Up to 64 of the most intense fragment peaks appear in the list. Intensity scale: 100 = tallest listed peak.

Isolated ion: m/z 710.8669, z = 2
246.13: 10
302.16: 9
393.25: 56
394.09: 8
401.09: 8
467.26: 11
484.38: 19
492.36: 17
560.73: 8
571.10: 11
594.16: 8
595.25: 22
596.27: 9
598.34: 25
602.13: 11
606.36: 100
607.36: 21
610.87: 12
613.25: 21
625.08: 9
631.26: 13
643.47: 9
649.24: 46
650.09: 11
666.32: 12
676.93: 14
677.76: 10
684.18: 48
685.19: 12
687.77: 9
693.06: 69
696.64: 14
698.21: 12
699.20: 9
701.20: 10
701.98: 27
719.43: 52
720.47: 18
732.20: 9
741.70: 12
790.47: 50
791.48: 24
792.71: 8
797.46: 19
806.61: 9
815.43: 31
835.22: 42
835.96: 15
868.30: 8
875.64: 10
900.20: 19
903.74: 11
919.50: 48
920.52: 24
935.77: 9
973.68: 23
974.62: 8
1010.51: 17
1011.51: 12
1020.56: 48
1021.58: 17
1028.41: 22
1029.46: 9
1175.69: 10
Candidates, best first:
1. EAAETEAINVFAR: 0.99
PTMs: none
Calculated monoisotopic mass: 1419.6994 Da
Error: +14.0 ppm
Share of listed intensity explained: 52%
Backbone bonds with an ion: 9 of 12
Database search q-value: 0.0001
Precursor neutral mass: 1419.719 Da
Matched peaks:
m/z 246.13: y2
m/z 393.25: y3
m/z 394.09: y3 iso1
m/z 401.09: b4
m/z 492.36: y4
m/z 606.36: y5
m/z 607.36: y5 iso1
m/z 610.87: y11^2
m/z 613.25: b6-H2O
m/z 631.26: b6
m/z 701.98: precursor-H2O^2
m/z 719.43: y6
m/z 720.47: y6 iso1
m/z 790.47: y7
m/z 791.48: y7 iso1
m/z 797.46: b8-H2O
m/z 815.43: b8
m/z 919.50: y8
m/z 920.52: y8 iso1
m/z 1010.51: b10-H2O
m/z 1020.56: y9
m/z 1021.58: y9 iso1
m/z 1028.41: b10
m/z 1029.46: b10 iso1
m/z 1175.69: b11

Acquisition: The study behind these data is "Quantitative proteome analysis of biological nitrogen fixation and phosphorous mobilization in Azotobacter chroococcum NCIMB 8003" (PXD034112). Cells washed in phosphate buffer, sonicated, proteins precipitated with 2D Clean-Up kit, resuspended in urea buffer; label-free LC-MS/MS on Orbitrap Fusion. Sample details: organism: Azotobacter chroococcum; strain: NCIMB 8003; material: cells. The protease used was trypsin. Spectra were acquired by CID fragmentation; the instrument was Orbitrap Fusion. Fragments were measured at unit resolution, so match them within 0.5 m/z.